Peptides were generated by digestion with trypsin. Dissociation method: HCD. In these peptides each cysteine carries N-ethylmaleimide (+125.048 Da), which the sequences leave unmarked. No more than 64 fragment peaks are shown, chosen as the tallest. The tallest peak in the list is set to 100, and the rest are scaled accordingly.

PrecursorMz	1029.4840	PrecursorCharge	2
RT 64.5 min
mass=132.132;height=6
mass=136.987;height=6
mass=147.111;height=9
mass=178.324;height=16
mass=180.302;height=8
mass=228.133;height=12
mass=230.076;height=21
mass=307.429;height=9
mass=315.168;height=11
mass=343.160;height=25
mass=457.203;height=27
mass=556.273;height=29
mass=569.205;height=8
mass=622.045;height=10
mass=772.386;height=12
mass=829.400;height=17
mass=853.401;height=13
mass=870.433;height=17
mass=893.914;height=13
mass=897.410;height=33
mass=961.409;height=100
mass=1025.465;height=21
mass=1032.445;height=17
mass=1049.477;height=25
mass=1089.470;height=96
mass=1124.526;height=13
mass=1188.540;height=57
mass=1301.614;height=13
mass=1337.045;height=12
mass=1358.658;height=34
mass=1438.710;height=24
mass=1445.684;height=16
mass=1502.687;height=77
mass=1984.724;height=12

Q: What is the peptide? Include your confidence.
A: {"NDINVGSGLVGAPACGDVM[Oxidation]K": "confident"}

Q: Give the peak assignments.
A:
y8: 961.409
y10: 1089.470
y15: 1502.687
y11: 1188.540
y13: 1358.658
y8-64: 897.410
b5: 556.273
b4: 457.203
b3: 343.160
y10-64: 1025.465
b2: 230.076
b9: 870.433
y9: 1032.445
y14: 1445.684
y12: 1301.614
b9-17: 853.401
internal-IN: 228.133
a3: 315.168
y1: 147.111
internal-PACGD: 569.205

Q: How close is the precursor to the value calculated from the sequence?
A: Calculation gives m/z 1029.4852, hence an error of -1.1 ppm.

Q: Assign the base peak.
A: That's y8 at m/z 961.409, in other words the last 8 residues (PACGDVMK), charge 1+.